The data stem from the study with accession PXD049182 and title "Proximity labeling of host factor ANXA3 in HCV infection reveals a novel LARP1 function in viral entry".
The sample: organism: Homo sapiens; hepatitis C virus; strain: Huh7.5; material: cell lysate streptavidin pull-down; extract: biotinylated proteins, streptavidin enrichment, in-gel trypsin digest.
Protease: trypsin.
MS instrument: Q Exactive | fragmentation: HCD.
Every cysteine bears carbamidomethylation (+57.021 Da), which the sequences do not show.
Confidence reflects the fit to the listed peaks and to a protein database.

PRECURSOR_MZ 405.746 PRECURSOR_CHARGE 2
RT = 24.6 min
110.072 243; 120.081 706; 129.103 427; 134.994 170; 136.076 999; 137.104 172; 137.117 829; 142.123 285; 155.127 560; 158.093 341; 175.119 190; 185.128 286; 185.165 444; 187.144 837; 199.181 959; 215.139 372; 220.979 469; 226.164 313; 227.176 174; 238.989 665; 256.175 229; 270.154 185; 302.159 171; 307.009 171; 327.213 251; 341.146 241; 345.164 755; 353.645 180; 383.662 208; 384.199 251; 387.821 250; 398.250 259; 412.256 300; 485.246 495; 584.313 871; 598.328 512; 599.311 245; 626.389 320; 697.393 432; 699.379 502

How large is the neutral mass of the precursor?
A neutral mass of 809.477 Da follows from (m/z − 1.00728) × 2.

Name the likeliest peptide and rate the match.
ILADATAK[+8.0142]
Certainty: confident
Competing matches: none close

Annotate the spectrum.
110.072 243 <?>; 120.081 706 <?>; 129.103 427 <?>; 134.994 170 <?>; 136.076 999 <?>; 137.104 172 <?>; 137.117 829 <y1-H2O+>; 142.123 285 <?>; 155.127 560 <y1+>; 158.093 341 <?>; 175.119 190 <?>; 185.128 286 <?>; 185.165 444 <?>; 187.144 837 <?>; 199.181 959 <a2+>; 215.139 372 <?>; 220.979 469 <?>; 226.164 313 <y2+>; 227.176 174 <b2+>; 238.989 665 <?>; 256.175 229 <?>; 270.154 185 <?>; 302.159 171 <?>; 307.009 171 <?>; 327.213 251 <y3+>; 341.146 241 <?>; 345.164 755 <?>; 353.645 180 <?>; 383.662 208 <?>; 384.199 251 <?>; 387.821 250 <?>; 398.250 259 <y4+>; 412.256 300 <?>; 485.246 495 <?>; 584.313 871 <y6+>; 598.328 512 <?>; 599.311 245 <?>; 626.389 320 <?>; 697.393 432 <y7+>; 699.379 502 <?>

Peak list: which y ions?
y1, y2, y3, y4, y6 and y7.

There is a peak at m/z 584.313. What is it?
The ion observed at m/z 584.313 is y6+. It represents the last 6 residues (ADATAK), charge 1+.

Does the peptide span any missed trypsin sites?
None present.